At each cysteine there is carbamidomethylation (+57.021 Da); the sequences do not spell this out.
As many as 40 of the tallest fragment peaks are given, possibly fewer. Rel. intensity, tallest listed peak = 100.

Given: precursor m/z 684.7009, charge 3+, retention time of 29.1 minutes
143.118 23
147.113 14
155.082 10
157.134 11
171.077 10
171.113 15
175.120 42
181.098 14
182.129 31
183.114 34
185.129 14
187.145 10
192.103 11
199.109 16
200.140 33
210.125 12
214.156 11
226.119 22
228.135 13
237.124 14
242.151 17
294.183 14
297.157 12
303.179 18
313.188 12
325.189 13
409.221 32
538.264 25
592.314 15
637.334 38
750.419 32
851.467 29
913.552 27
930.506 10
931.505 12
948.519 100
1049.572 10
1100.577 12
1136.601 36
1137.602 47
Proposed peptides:
#1 YTQKAPQVSTPTLVEYAR 99%
Modified residues: none
Calculated mass: 2051.0688 Da
Precursor mass error: +5.9 ppm
Taxon: Cavia porcellus
Precursor neutral mass: 2051.081 Da
Residues the ladder does not order: Y1-A5, P6-V8, Y16-A17
Fragment ions:
| m/z | ion |
|---|---|
| 171.11 | TP-CO internal |
| 175.12 | y1 |
| 181.10 | TP-H2O internal |
| 199.11 | TP internal |
| 200.14 | KA internal |
| 226.12 | PQ internal |
| 228.14 | QV internal |
| 237.12 | a2 |
| 297.16 | APQ internal |
| 325.19 | PQV internal |
| 409.22 | y3 |
| 538.26 | y4 |
| 592.31 | b5 |
| 637.33 | y5 |
| 750.42 | y6 |
| 851.47 | y7 |
| 930.51 | y8-H2O |
| 948.52 | y8 |
| 1049.57 | y9 |
| 1136.60 | y10 |
| 1137.60 | y10 M+1 |

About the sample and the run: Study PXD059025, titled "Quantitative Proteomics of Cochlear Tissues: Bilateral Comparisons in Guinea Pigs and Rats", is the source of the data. Species listed for the study: Rattus norvegicus and Cavia porcellus. The sample: run type: fraction series; material: cochlea (whole tissue); health: healthy; extract: SDS-PAGE in-gel trypsin digest; fraction: gel slice 4. Proteins were proteolysed with trypsin. Recorded with HCD fragmentation (instrument: Q Exactive).